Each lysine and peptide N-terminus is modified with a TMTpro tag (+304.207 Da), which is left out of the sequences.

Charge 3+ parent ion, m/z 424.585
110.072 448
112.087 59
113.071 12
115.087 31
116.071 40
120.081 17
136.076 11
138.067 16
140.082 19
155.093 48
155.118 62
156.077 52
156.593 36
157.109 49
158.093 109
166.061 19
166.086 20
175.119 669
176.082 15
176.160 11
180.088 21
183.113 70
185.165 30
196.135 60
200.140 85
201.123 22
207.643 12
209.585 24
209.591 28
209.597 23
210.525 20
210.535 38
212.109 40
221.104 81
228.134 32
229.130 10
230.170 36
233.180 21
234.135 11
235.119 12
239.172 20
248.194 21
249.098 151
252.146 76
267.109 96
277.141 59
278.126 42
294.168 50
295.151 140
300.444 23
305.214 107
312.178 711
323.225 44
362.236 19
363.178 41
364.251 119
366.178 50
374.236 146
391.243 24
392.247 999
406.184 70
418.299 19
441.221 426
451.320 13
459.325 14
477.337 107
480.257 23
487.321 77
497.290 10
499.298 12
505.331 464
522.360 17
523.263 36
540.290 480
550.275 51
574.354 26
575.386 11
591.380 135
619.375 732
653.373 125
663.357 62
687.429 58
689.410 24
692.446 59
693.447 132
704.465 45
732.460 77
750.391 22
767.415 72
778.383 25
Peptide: SINIVEHR
Certainty: 99%
Modified residues: only the fixed ones
Theoretical neutral mass: 1270.7318 Da
Intensity explained: 77%
Organism: Homo sapiens
Measured neutral mass: 1270.733 Da
Residues whose order the peaks leave open: none
Explained peaks:
110.072  imm. H
112.087  imm. R-NH3
156.593  y2(2+)
157.109  y1-H2O
158.093  y1-NH3
175.119  y1
200.140  int(IN-CO)
212.109  y3-H2O(2+)
228.134  int(IN)
249.098  int(EH-H2O)
267.109  int(EH)
294.168  y2-H2O
295.151  y2-NH3
305.214  intact tag
312.178  y2
364.251  a1
366.178  int(VEH)
392.247  b1
441.221  y3
477.337  a2
487.321  b2-H2O
505.331  b2
523.263  y4-NH3
540.290  y4
591.380  a3
619.375  b3
653.373  y5
704.465  a4
732.460  b4
750.391  y6-NH3
767.415  y6

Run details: Origin (species): Homo sapiens. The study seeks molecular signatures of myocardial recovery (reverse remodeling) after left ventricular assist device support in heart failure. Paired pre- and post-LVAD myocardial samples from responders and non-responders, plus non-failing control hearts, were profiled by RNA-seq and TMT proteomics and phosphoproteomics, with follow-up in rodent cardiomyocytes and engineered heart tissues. The proteins had been digested by trypsin. For these measurements the instrument was Q Exactive HF-X. Peaks come from MaxQuant's processed lists, in which most multiply charged fragments are given as 1+.